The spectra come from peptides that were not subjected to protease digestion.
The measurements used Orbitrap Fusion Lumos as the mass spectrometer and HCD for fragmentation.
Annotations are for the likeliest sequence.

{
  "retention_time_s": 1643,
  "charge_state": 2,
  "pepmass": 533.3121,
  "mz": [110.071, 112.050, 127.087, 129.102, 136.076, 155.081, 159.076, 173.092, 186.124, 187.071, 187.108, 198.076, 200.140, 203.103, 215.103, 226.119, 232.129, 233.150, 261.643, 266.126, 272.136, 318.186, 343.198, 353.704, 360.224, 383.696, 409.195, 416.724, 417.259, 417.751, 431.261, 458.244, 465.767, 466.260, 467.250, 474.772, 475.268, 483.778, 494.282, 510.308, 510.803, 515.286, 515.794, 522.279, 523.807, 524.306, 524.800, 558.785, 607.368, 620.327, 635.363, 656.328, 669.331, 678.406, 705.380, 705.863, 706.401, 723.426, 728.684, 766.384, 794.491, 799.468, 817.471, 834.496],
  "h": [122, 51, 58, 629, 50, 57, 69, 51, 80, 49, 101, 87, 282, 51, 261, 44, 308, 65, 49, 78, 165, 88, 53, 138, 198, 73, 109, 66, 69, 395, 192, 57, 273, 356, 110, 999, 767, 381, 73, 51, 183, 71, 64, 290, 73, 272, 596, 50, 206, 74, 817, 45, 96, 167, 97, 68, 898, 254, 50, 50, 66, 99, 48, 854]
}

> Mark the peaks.
- y2, 232.129
- y3, 360.224
- y4, 431.261
- y7, 794.491
- b2, 272.136
- b3, 409.195
- b4, 522.279
- b4++, 261.643
- b5, 635.363
- b5++, 318.186
- b6, 706.401
- b6++, 353.704
- b7, 834.496
- b7++, 417.751
- b8++, 474.772
- y2-NH3, 215.103
- y3-NH3, 343.198
- b7-NH3, 817.471
- b8-H2O++, 465.767
- b8-NH3++, 466.260
- a4, 494.282
- a5, 607.368
- a6, 678.406
- parent-H2O++, 524.306
- parent-NH3++, 524.800
- int. AK, 200.140
- immonium H, 110.071

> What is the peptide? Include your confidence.
RDHLIAKNV, 0.99

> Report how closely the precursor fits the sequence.
theoretical_mz=533.3118; error=+0.5 ppm.